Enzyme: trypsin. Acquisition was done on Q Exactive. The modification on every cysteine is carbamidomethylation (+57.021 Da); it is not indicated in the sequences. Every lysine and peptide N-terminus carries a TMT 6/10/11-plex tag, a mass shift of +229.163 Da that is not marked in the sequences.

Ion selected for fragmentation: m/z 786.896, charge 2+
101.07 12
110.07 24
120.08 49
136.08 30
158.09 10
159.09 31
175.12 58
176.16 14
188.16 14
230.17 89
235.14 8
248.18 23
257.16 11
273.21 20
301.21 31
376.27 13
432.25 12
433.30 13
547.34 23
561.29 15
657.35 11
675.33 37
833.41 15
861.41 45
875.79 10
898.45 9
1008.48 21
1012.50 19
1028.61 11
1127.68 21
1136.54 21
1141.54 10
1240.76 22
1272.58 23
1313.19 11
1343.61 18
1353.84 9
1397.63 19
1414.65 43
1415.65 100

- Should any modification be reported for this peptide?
  No, nothing to report.

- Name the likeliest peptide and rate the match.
  1) AMENWFQYVR	high, 99%

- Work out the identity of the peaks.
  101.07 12 immonium Q
110.07 24 none
120.08 49 immonium F
136.08 30 immonium Y
158.09 10 y1-NH3
159.09 31 immonium W
175.12 58 y1
176.16 14 none
188.16 14 none
230.17 89 tag ion
235.14 8 none
248.18 23 none
257.16 11 y2-NH3
273.21 20 a1
301.21 31 b1
376.27 13 none
432.25 12 b2
433.30 13 none
547.34 23 none
561.29 15 b3
657.35 11 none
675.33 37 b4
833.41 15 a5
861.41 45 b5
875.79 10 none
898.45 9 y6
1008.48 21 b6
1012.50 19 y7
1028.61 11 none
1127.68 21 none
1136.54 21 b7
1141.54 10 y8
1240.76 22 none
1272.58 23 y9
1313.19 11 none
1343.61 18 none
1353.84 9 none
1397.63 19 none
1414.65 43 none
1415.65 100 none

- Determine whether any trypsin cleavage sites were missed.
  The peptide contains none.